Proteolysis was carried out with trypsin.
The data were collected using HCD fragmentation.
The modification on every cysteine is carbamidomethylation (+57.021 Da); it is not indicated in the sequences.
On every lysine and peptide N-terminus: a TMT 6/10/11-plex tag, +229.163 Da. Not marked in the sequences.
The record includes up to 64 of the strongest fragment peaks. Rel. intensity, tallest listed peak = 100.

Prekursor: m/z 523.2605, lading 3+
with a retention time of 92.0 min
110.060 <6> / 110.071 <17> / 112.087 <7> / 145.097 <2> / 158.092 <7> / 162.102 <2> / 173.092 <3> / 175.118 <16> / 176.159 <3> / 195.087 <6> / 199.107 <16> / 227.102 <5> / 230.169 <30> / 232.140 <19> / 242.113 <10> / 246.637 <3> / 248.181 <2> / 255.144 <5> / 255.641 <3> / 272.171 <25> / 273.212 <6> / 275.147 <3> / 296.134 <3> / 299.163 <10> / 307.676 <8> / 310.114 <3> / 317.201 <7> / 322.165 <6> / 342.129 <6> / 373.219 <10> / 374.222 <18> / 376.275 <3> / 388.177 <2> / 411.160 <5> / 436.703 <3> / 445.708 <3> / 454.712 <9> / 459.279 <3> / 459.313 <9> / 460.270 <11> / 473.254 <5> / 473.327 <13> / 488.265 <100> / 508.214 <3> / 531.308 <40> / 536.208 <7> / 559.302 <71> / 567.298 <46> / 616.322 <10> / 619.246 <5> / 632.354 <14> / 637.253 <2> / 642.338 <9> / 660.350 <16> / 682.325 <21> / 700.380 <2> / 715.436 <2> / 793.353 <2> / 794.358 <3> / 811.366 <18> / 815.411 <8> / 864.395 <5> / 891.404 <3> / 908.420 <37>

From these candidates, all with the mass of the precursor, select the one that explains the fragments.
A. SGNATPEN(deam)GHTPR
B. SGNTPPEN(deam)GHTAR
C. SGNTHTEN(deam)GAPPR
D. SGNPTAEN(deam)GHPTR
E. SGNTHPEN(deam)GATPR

A = SGNATPEN(deam)GHTPR. Match counts for b and y ions: 14 for A, 4 for B, 5 for C, 9 for D and 6 for E.

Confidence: high, 99%
Peaks accounted for:
| m/z | ion |
|---|---|
| 110.071 | imm(H) |
| 112.087 | imm(R-NH3) |
| 145.097 | internal AT-CO |
| 158.092 | y1-NH3 |
| 173.092 | internal AT |
| 175.118 | y1 |
| 195.087 | internal GH |
| 199.107 | internal TP |
| 227.102 | internal PE |
| 230.169 | whole tag |
| 246.637 | y4-H2O++ |
| 255.144 | y2-NH3 |
| 255.641 | y4++ |
| 272.171 | y2 |
| 275.147 | y5-H2O++ |
| 296.134 | internal GHT |
| 310.114 | internal N(deam)GH |
| 317.201 | b1 |
| 342.129 | internal PEN(deam) |
| 373.219 | y3 |
| 374.222 | b2 |
| 411.160 | internal N(deam)GHT |
| 445.708 | y8-H2O++ |
| 454.712 | y8++ |
| 460.270 | a3 |
| 488.265 | b3 |
| 531.308 | a4 |
| 536.208 | internal PEN(deam)GH |
| 559.302 | b4 |
| 567.298 | y5 |
| 632.354 | a5 |
| 637.253 | internal PEN(deam)GHT |
| 642.338 | b5-H2O |
| 660.350 | b5 |
| 682.325 | y6 |
| 793.353 | y7-H2O |
| 811.366 | y7 |
| 908.420 | y8 |